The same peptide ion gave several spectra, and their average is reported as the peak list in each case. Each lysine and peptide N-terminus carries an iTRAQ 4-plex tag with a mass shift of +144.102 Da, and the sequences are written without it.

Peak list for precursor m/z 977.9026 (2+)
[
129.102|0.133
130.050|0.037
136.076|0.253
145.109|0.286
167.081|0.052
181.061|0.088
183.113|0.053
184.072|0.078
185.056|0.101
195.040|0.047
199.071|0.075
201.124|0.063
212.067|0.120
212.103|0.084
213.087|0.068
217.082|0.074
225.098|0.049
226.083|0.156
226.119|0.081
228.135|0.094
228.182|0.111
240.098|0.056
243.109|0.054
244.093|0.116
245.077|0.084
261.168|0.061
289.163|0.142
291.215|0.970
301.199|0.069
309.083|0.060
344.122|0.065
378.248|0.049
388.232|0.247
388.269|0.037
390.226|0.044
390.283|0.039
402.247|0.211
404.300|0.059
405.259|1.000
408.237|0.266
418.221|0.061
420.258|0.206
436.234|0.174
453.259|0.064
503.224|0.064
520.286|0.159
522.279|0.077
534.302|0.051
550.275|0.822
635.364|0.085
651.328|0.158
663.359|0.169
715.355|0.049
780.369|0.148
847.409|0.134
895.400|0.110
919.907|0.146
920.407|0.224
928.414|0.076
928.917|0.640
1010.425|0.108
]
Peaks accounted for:
291.215,y1
405.259,y2
520.286,y3
651.328,y4
780.369,y5
895.400,y6
1010.425,y7
289.163,b2
436.234,b3
550.275,b4
663.359,b5
388.232,y2-17
418.221,b3-18
847.409,b7-98
261.168,a2
408.237,a3
522.279,a4
635.364,a5
928.917,precursor-98(2+)
217.082,internal-DE-28
228.135,internal-NI
245.077,internal-DE
145.109,tag ion
Peptide: GSFNIS(ph)DDDEMDNK, confident
Modified residues: phosphorylation on S6; Theoretical neutral mass: 1953.7907 Da; Explained intensity: 64%; Residues the ladder does not order: G1-S2, S6-D7

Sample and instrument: Sample organism: Plasmodium falciparum. Dissociation method: HCD.